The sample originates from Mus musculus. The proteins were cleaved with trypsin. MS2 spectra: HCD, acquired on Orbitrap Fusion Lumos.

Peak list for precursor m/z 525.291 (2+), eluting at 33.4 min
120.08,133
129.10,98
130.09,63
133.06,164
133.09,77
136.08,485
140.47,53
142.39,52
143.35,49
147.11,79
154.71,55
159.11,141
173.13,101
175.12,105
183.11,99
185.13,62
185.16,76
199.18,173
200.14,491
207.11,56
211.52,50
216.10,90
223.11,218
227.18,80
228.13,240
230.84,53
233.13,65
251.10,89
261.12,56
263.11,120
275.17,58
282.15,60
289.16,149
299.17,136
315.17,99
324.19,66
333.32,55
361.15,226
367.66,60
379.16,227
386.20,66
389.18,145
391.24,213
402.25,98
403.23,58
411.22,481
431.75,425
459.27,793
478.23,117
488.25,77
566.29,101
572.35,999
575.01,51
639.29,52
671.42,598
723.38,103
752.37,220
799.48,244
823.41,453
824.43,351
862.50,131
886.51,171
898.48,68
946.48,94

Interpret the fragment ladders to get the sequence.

Precursor m/z = 525.291, charge = 2+, neutral mass = 1048.567 Da.

Reading from the C-terminal end, the y series starts at water plus a proton (19.018):
y1 175.12: +156.10 = R
y ion 289.16: +114.04 = a gap consistent with N, or G + G
y ion 402.25: +113.09 = L/I
y ion 459.27: +57.02 = G
y ion 572.35: +113.08 = L/I
y ion 671.42: +99.07 = V
y ion 799.48: +128.06 = Q
y ion 886.51: +87.03 = S
Going from the last y ion to the whole peptide (MH+): 163.06 = Y

The b series goes from the N-terminus, and its starting value is a proton (1.007):
b2 251.10: +250.09 = possibly C + F, or S + Y
b3 379.16: +128.06 = Q
b4 478.23: +99.07 = V

These steps get as far as YSQVLGL[114.04 Da]R, leaving the gaps open. Mass does not tell L from I, so L stands for either.

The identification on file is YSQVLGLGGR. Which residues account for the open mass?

114.04 = GG (calculated 114.043)
Its calculated mass is 1048.567 Da, and the precursor gives 1048.567.

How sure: 0.99
Annotation: 136.08 (Imm-Y) | 175.12 (y1) | 200.14 (internal QV-CO) | 216.10 (internal SQ) | 223.11 (a2) | 228.13 (internal QV) | 251.10 (b2) | 289.16 (y3) | 315.17 (internal SQV) | 361.15 (b3-H2O) | 379.16 (b3) | 402.25 (y4) | 459.27 (y5) | 478.23 (b4) | 572.35 (y6) | 671.42 (y7) | 799.48 (y8) | 886.51 (y9)